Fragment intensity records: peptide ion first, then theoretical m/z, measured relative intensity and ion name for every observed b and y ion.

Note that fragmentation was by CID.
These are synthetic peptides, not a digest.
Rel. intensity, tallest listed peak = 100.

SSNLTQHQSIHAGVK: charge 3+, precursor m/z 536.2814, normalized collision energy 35
[152.105, 1] [y3(2+)]|[175.071, 4] [b2]|[187.624, 1] [y4(2+)]|[246.181, 1] [y2]|[256.153, 1] [y5(2+)]|[289.114, 5] [b3]|[303.203, 1] [y3]|[312.695, 1] [y6(2+)]|
[356.211, 1] [y7(2+)]|[374.240, 7] [y4]|[384.685, 1] [b7(2+)]|[402.198, 7] [b4]|[420.240, 1] [y8(2+)]|[448.715, 2] [b8(2+)]|[488.770, 8] [y9(2+)]|[492.231, 1] [b9(2+)]|
[503.246, 4] [b5]|[511.299, 12] [y5]|[548.773, 1] [b10(2+)]|[552.799, 6] [y10(2+)]|[603.323, 61] [y11(2+)]|[617.302, 2] [b11(2+)]|[624.383, 3] [y6]|[631.305, 1] [b6]|
[659.865, 37] [y12(2+)]|[681.331, 1] [b13(2+)]|[711.415, 5] [y7]|[716.886, 100] [y13(2+)]|[730.866, 7] [b14(2+)]|[760.402, 7] [y14(2+)]|[768.363, 2] [b7]|[839.473, 1] [y8]|
[896.422, 1] [b8]|[976.532, 1] [y9]|[983.454, 1] [b9]|[1096.538, 1] [b10]|[1104.591, 1] [y10]|[1205.639, 1] [y11]

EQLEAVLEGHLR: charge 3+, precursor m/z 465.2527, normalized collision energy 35
[175.119, 1] [y1]|[213.135, 1] [y3(2+)]|[241.645, 4] [y4(2+)]|[258.108, 1] [b2]|[288.203, 1] [y2]|[306.167, 4] [y5(2+)]|[362.709, 16] [y6(2+)]|[371.193, 1] [b3]|
[412.243, 33] [y7(2+)]|[425.262, 1] [y3]|[447.761, 62] [y8(2+)]|[482.283, 13] [y4]|[500.235, 1] [b4]|[512.283, 89] [y9(2+)]|[568.825, 100] [y10(2+)]|[571.272, 1] [b5]|
[610.320, 1] [b11(2+)]|[611.326, 2] [y5]|[632.854, 1] [y11(2+)]|[670.341, 1] [b6]|[724.410, 1] [y6]|[783.425, 1] [b7]|[823.478, 1] [y7]|[894.516, 1] [y8]|
[912.467, 1] [b8]|[969.489, 1] [b9]

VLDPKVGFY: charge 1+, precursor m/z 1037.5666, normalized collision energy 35
[328.187, 1] [b3]|[329.150, 1] [y2]|[386.171, 1] [y3]|[425.239, 1] [b4]|[485.239, 2] [y4]|[553.334, 2] [b5]|[613.334, 2] [y5]|[652.403, 11] [b6]|
[709.424, 5] [b7]|[710.387, 100] [y6]|[825.414, 1] [y7]|[856.493, 14] [b8]|[938.498, 1] [y8]

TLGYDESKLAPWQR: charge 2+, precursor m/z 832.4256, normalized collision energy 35
[272.160, 2] [b3]|[303.178, 2] [y2]|[435.224, 1] [b4]|[489.257, 2] [y3]|[493.283, 2] [y8(2+)]|[504.256, 1] [b9(2+)]|[550.251, 4] [b5]|[557.804, 2] [y9(2+)]|
[586.310, 100] [y4]|[588.301, 1] [b11(2+)]|[615.317, 4] [y10(2+)]|[657.347, 67] [y5]|[679.293, 3] [b6]|[681.340, 1] [b12(2+)]|[696.849, 6] [y11(2+)]|[725.360, 43] [y12(2+)]|
[766.325, 2] [b7]|[770.431, 45] [y6]|[781.902, 5] [y13(2+)]|[894.420, 9] [b8]|[898.526, 18] [y7]|[985.558, 24] [y8]|[1007.504, 27] [b9]|[1078.542, 47] [b10]|
[1114.600, 18] [y9]|[1175.594, 1] [b11]|[1229.627, 13] [y10]|[1361.674, 1] [b12]|[1392.691, 1] [y11]|[1449.712, 6] [y12]|[1489.732, 3] [b13]

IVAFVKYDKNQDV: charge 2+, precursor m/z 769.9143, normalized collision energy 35
[233.113, 1] [y2]|[284.197, 15] [b3]|[361.172, 3] [y3]|[411.250, 5] [b7(2+)]|[431.265, 27] [b4]|[441.204, 2] [y7(2+)]|[475.215, 7] [y4]|[505.251, 6] [y8(2+)]|
[530.334, 19] [b5]|[532.811, 1] [b9(2+)]|[554.785, 4] [y9(2+)]|[589.832, 6] [b10(2+)]|[603.310, 23] [y5]|[628.320, 24] [y10(2+)]|[653.861, 20] [b11(2+)]|[658.429, 5] [b6]|
[663.838, 90] [y11(2+)]|[711.375, 100] [b12(2+)]|[713.372, 14] [y12(2+)]|[718.337, 23] [y6]|[821.492, 16] [b7]|[881.400, 64] [y7]|[936.519, 31] [b8]|[1009.495, 79] [y8]|
[1064.614, 21] [b9]|[1108.563, 37] [y9]|[1178.657, 8] [b10]|[1255.632, 15] [y10]|[1306.715, 1] [b11]|[1326.669, 23] [y11]|[1421.742, 1] [b12]|[1425.737, 1] [y12]

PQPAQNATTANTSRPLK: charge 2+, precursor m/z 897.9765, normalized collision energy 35
[260.197, 1] [y2]|[323.171, 1] [b3]|[357.250, 3] [y3]|[394.208, 1] [b4]|[443.759, 1] [y8(2+)]|[494.283, 1] [y9(2+)]|[513.351, 1] [y4]|[522.267, 1] [b5]|
[544.807, 1] [y10(2+)]|[580.325, 1] [y11(2+)]|[600.383, 1] [y5]|[636.310, 1] [b6]|[637.347, 1] [y12(2+)]|[701.376, 4] [y13(2+)]|[701.430, 4] [y6]|[707.347, 1] [b7]|
[719.855, 2] [b14(2+)]|[736.894, 2] [y14(2+)]|[768.382, 2] [b15(2+)]|[785.421, 100] [y15(2+)]|[808.395, 1] [b8]|[815.473, 4] [y7]|[824.924, 3] [b16(2+)]|[849.450, 2] [y16(2+)]|
[886.510, 3] [y8]|[909.442, 1] [b9]|[980.480, 1] [b10]|[987.558, 4] [y9]|[1088.606, 7] [y10]|[1094.522, 1] [b11]|[1159.643, 4] [y11]|[1195.570, 1] [b12]|
[1273.686, 6] [y12]|[1282.602, 1] [b13]|[1401.745, 2] [y13]|[1438.703, 3] [b14]|[1472.782, 1] [y14]|[1569.834, 12] [y15]|[1648.840, 1] [b16]

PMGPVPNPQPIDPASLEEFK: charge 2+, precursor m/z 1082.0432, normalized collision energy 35
[383.175, 1] [b4]|[423.224, 2] [y3]|[482.243, 17] [b5]|[552.266, 3] [y4]|[574.795, 1] [y10(2+)]|[579.296, 2] [b6]|[623.322, 1] [y11(2+)]|[665.350, 4] [y5]|
[687.351, 1] [y12(2+)]|[693.339, 11] [b7]|[735.877, 7] [y13(2+)]|[752.383, 5] [y6]|[790.392, 1] [b8]|[792.899, 1] [y14(2+)]|[823.420, 2] [y7]|[841.425, 19] [y15(2+)]|
[890.959, 2] [y16(2+)]|[918.450, 18] [b9]|[920.472, 100] [y8]|[1015.503, 4] [b10]|[1033.517, 3] [y19(2+)]|[1035.499, 13] [y9]|[1128.587, 9] [b11]|[1148.583, 1] [y10]|
[1243.614, 72] [b12]|[1245.636, 47] [y11]|[1340.667, 1] [b13]|[1373.695, 1] [y12]|[1411.704, 4] [b14]|[1470.747, 42] [y13]|[1498.736, 2] [b15]|[1584.790, 2] [y14]|
[1611.820, 3] [b16]|[1681.843, 56] [y15]|[1740.863, 4] [b17]|[1780.912, 1] [y16]|[1869.905, 6] [b18]|[1877.964, 1] [y17]|[1934.986, 1] [y18]

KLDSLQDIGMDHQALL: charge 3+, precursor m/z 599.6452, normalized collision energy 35
[242.186, 1] [b2]|[245.186, 2] [y2]|[279.168, 1] [b5(2+)]|[316.223, 1] [y3]|[343.198, 1] [b6(2+)]|[357.213, 1] [b3]|[400.711, 1] [b7(2+)]|[414.208, 1] [y7(2+)]|
[442.718, 1] [y8(2+)]|[444.245, 1] [b4]|[444.282, 1] [y4]|[457.253, 1] [b8(2+)]|[485.764, 1] [b9(2+)]|[499.260, 1] [y9(2+)]|[551.284, 1] [b10(2+)]|[557.329, 1] [b5]|
[581.341, 5] [y5]|[608.798, 1] [b11(2+)]|[677.327, 1] [b12(2+)]|[677.345, 1] [y12(2+)]|[685.388, 1] [b6]|[696.367, 1] [y6]|[741.356, 3] [b13(2+)]|[776.875, 39] [b14(2+)]|
[800.415, 1] [b7]|[827.408, 1] [y7]|[833.417, 100] [b15(2+)]|[834.917, 22] [y15(2+)]|[884.429, 2] [y8]|[913.499, 1] [b8]|[970.520, 1] [b9]|[997.514, 1] [y9]|
[1101.561, 1] [b10]|[1112.541, 1] [y10]|[1216.588, 1] [b11]

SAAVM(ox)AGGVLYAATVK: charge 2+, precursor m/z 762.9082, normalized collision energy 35
[230.114, 7] [b3]|[246.181, 6] [y2]|[329.182, 15] [b4]|[347.229, 16] [y3]|[418.266, 17] [y4]|[461.274, 5] [y9(2+)]|[476.217, 17] [b5]|[489.303, 26] [y5]|
[525.303, 3] [y11(2+)]|[547.254, 21] [b6]|[598.821, 22] [y12(2+)]|[604.276, 15] [b7]|[648.355, 60] [y13(2+)]|[652.366, 54] [y6]|[661.297, 18] [b8]|[683.874, 16] [y14(2+)]|
[719.392, 17] [y15(2+)]|[765.451, 10] [y7]|[864.519, 19] [y8]|[873.450, 23] [b10]|[921.540, 39] [y9]|[978.562, 100] [y10]|[1036.513, 19] [b11]|[1049.599, 79] [y11]|
[1107.550, 12] [b12]|[1178.587, 16] [b13]|[1196.634, 87] [y12]|[1279.635, 7] [b14]|[1295.703, 7] [y13]|[1366.740, 2] [y14]|[1378.703, 11] [b15]

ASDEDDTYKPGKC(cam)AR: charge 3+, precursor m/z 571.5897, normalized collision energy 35
[175.119, 1] [y1]|[246.156, 1] [y2]|[274.103, 2] [b3]|[296.155, 1] [y5(2+)]|[344.682, 9] [y6(2+)]|[403.146, 3] [b4]|[406.187, 1] [y3]|[408.729, 4] [y7(2+)]|
[490.261, 4] [y8(2+)]|[513.207, 2] [b9(2+)]|[518.173, 3] [b5]|[534.282, 2] [y4]|[540.785, 14] [y9(2+)]|[591.303, 1] [y5]|[598.298, 17] [y10(2+)]|[633.200, 2] [b6]|
[654.291, 1] [b12(2+)]|[655.812, 20] [y11(2+)]|[688.356, 9] [y6]|[720.333, 28] [y12(2+)]|[734.247, 1] [b7]|[734.306, 1] [b13(2+)]|[769.825, 2] [b14(2+)]|[777.846, 100] [y13(2+)]|
[816.451, 1] [y7]|[821.362, 23] [y14(2+)]|[897.311, 2] [b8]|[979.514, 1] [y8]|[1025.406, 1] [b9]

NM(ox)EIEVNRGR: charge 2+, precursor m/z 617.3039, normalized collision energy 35
[175.119, 4] [y1]|[232.140, 9] [y2]|[262.086, 18] [b2]|[301.180, 12] [y5(2+)]|[365.701, 3] [y6(2+)]|[388.242, 7] [y3]|[391.128, 21] [b3]|[422.243, 100] [y7(2+)]|
[486.765, 32] [y8(2+)]|[501.737, 3] [b8(2+)]|[502.284, 12] [y4]|[504.212, 18] [b4]|[530.248, 4] [b9(2+)]|[560.282, 35] [y9(2+)]|[601.353, 79] [y5]|[633.255, 13] [b5]|
[730.395, 15] [y6]|[732.323, 4] [b6]|[843.480, 12] [y7]|[846.366, 3] [b7]|[972.522, 6] [y8]|[1002.467, 14] [b8]|[1059.489, 8] [b9]

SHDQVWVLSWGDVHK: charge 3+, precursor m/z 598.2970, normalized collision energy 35
[225.098, 15] [b2]|[234.596, 1] [b4(2+)]|[278.148, 1] [y5(2+)]|[284.130, 11] [b5(2+)]|[284.172, 11] [y2]|[340.125, 6] [b3]|[371.188, 16] [y6(2+)]|[377.169, 15] [b6(2+)]|
[383.240, 14] [y3]|[414.704, 21] [y7(2+)]|[426.704, 31] [b7(2+)]|[468.184, 8] [b4]|[471.246, 34] [y8(2+)]|[483.246, 28] [b8(2+)]|[498.267, 15] [y4]|[520.780, 12] [y9(2+)]|
[526.762, 22] [b9(2+)]|[555.289, 75] [y5]|[567.252, 34] [b5]|[613.819, 7] [y10(2+)]|[619.801, 5] [b10(2+)]|[648.312, 5] [b11(2+)]|[663.354, 3] [y11(2+)]|[727.383, 7] [y12(2+)]|
[741.368, 70] [y6]|[753.331, 54] [b6]|[755.360, 6] [b13(2+)]|[784.896, 79] [y13(2+)]|[823.889, 37] [b14(2+)]|[828.400, 100] [y7]|[852.400, 75] [b7]|[853.426, 31] [y14(2+)]|
[941.484, 41] [y8]|[965.484, 17] [b8]|[1040.552, 9] [y9]|[1052.516, 12] [b9]|[1226.632, 2] [y10]|[1238.595, 1] [b10]|[1325.700, 1] [y11]|[1410.644, 1] [b12]|
[1509.712, 1] [b13]

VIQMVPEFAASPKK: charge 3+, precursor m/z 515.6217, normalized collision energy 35
[147.113, 1] [y1]|[213.160, 9] [b2]|[230.150, 1] [y4(2+)]|[275.208, 1] [y2]|[301.187, 1] [y6(2+)]|[341.218, 4] [b3]|[372.261, 1] [y3]|[374.721, 1] [y7(2+)]|
[439.243, 5] [y8(2+)]|[459.293, 1] [y4]|[472.259, 3] [b4]|[487.769, 14] [y9(2+)]|[530.330, 1] [y5]|[537.303, 5] [y10(2+)]|[571.327, 2] [b5]|[601.367, 2] [y6]|
[602.823, 24] [y11(2+)]|[666.853, 100] [y12(2+)]|[723.395, 4] [y13(2+)]|[748.435, 1] [y7]|[944.491, 1] [b8]|[974.531, 1] [y9]|[1073.599, 1] [y10]|[1086.565, 1] [b10]|
[1173.597, 1] [b11]